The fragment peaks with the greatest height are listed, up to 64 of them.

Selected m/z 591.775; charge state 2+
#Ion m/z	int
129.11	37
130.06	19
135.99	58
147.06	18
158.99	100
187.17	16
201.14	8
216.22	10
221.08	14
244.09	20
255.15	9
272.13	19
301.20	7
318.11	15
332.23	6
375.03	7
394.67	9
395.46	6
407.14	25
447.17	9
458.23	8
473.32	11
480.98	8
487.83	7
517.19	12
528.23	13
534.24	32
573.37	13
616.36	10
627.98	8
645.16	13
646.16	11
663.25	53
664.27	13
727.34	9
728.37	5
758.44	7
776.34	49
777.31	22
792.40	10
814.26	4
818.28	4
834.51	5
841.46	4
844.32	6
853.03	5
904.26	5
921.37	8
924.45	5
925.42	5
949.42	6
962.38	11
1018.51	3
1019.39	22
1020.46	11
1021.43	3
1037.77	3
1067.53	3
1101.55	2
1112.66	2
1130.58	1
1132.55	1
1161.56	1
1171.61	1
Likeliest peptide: YGWIESENGK
Confidence: confident, 99%
Also possible: nothing close
Mods: none
Chemical formula: C53H75N13O18
Calculated mass: 1181.5353 Da
Matched intensity: 57%
Cleavages seen: 8 of 9
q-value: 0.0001
Measured neutral mass: 1181.535 Da
Order taken from the database: N8-G9
Peak labels:
129.11 → y1-18
147.06 → y1
158.99 → W immonium
221.08 → b2
301.20 → y3-17
318.11 → y3
332.23 → y6^2
407.14 → b3
447.17 → y4
517.19 → y5-17
534.24 → y5
645.16 → y6-18
663.25 → y6
664.27 → y6 M+1
758.44 → y7-18
776.34 → y7
777.31 → y7 M+1
962.38 → y8
1018.51 → b9-18
1019.39 → y9
1020.46 → y9 M+1

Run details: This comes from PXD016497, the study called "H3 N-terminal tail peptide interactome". Sample source (organism): Xenopus laevis. The sample: material: egg extract; extract: biotinylated H3.3 N-terminal tail peptide pull-down, streptavidin beads. Digestion protease: trypsin. The measurements used Orbitrap Fusion as the mass spectrometer and HCD for fragmentation. Expect fragment mass errors of up to 0.5 m/z.